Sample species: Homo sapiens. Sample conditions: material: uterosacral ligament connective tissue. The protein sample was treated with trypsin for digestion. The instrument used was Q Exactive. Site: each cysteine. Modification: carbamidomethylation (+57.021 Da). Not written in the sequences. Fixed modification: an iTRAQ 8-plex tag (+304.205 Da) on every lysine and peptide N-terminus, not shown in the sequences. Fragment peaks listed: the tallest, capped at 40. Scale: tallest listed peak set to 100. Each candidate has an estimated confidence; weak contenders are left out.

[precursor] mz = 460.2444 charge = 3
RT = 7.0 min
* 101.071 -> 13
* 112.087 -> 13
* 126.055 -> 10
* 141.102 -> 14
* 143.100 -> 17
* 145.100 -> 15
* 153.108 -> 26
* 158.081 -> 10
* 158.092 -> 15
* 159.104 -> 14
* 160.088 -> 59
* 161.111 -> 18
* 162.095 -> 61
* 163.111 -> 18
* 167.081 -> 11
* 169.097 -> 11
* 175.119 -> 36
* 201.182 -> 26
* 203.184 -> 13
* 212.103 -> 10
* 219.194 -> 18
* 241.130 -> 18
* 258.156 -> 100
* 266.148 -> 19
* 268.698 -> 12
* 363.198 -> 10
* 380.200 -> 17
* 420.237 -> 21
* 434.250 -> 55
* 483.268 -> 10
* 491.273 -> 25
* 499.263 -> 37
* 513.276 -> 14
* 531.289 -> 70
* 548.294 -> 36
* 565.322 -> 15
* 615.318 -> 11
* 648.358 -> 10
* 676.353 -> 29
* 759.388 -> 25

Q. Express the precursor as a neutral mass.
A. 1377.711 Da, from (m/z − 1.00728) × 3.

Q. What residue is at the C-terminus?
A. R = arginine.

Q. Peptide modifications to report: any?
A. Nope.

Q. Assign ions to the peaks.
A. 175.119 (y1 +R); 363.198 (y3 +ST); 531.289 (y5 +PA); 266.148 (y5^2); 434.250 (b1 +E); 491.273 (b2 +G); 548.294 (b3 +G); 676.353 (b4 +Q); 158.092 (y1-NH3); 258.156 (y2-H2O); 513.276 (y5-H2O); 759.388 (b5-H2O); 648.358 (a4); 141.102 (int. AP-CO); 169.097 (int. AP); 101.071 (immonium Q); 112.087 (immonium R-NH3)

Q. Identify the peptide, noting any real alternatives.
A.
- EGGQTAPASTR [99%]

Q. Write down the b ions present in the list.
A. b1, b2, b3 and b4.

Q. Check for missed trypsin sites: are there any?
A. No, none.

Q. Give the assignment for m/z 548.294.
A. The peak at m/z 548.294 is the ion b3, which here means the first 3 residues (EGG), charge 1+.